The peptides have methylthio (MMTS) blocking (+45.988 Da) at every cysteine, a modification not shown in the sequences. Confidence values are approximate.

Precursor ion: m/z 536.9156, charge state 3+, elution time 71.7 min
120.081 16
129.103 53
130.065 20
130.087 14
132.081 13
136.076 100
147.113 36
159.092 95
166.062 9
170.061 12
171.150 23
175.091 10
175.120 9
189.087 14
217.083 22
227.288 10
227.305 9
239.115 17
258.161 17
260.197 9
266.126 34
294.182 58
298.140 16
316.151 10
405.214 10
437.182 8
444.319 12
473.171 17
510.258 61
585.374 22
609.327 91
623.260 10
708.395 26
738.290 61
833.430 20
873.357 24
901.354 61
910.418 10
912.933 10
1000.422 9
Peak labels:
147.113 → y1 +K
294.182 → y2 +F
510.258 → y4 +SE
609.327 → y5 +V
708.395 → y6 +V
266.126 → b3 +AGH
623.260 → b6 +PME
738.290 → b7 +D
901.354 → b8 +Y
1000.422 → b9 +V
129.103 → y1-H2O
130.087 → y1-NH3
405.214 → y3-H2O
873.357 → a8
189.087 → SE-CO internal
217.083 → SE internal
298.140 → VSE-H2O internal
316.151 → VSE internal
473.171 → PMED internal
120.081 → F immonium
136.076 → Y immonium
Top candidate: AGHPMEDYVVSEFK
Confidence in the match: 0.99
Modified residues: none | Chemical formula: C72H105N17O23S | Matched intensity: 69% | Observed mass: 1607.725 Da

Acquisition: The origin of the sample is Arabidopsis thaliana. Conditions of this sample: strain: Col-0; material: seedlings, 7-day-old; extract: streptavidin pull-down of biotinylated proteins, on-bead trypsin digest. Digestion protease: trypsin. How were the spectra acquired? On Orbitrap Exploris 480, using HCD.